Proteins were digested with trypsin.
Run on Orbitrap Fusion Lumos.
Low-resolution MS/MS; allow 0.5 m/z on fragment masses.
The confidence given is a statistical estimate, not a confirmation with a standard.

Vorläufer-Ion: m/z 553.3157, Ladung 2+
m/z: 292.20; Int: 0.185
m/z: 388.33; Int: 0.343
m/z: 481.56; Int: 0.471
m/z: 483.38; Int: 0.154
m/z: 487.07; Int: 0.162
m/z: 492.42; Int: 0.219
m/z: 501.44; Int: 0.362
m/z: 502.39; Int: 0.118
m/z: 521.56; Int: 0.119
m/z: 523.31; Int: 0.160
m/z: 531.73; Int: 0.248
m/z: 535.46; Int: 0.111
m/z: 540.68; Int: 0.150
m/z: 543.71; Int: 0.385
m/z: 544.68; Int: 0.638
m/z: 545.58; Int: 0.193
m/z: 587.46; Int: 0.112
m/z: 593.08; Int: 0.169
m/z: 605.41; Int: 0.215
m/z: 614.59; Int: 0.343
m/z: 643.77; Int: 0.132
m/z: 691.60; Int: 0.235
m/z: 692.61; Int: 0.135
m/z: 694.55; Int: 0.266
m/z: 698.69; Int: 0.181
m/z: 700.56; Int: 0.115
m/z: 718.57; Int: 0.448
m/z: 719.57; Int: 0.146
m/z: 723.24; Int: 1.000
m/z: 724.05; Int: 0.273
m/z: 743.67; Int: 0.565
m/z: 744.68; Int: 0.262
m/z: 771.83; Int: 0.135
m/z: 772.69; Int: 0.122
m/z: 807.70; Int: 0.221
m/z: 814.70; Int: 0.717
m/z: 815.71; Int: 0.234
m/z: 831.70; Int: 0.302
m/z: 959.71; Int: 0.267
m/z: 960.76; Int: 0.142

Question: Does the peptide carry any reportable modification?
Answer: No.

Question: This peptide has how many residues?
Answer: Residue count: 10.

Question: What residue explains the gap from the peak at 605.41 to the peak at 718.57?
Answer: Spacing 113.16 -> leucine or isoleucine (L/I), residue mass 113.08.

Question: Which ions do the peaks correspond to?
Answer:
292.20: b3
388.33: y3
481.56: y8 2+
492.42: b5
501.44: y4
502.39: y4 iso1
544.68: prec-H2O 2+
587.46: b6-H2O
605.41: b6
614.59: y5
700.56: b7-H2O
718.57: b7
719.57: b7 iso1
743.67: y6
744.68: y6 iso1
814.70: y7
815.71: y7 iso1
831.70: b8
959.71: b9
960.76: b9 iso1

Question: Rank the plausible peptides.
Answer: SGFAELLLQK [99%]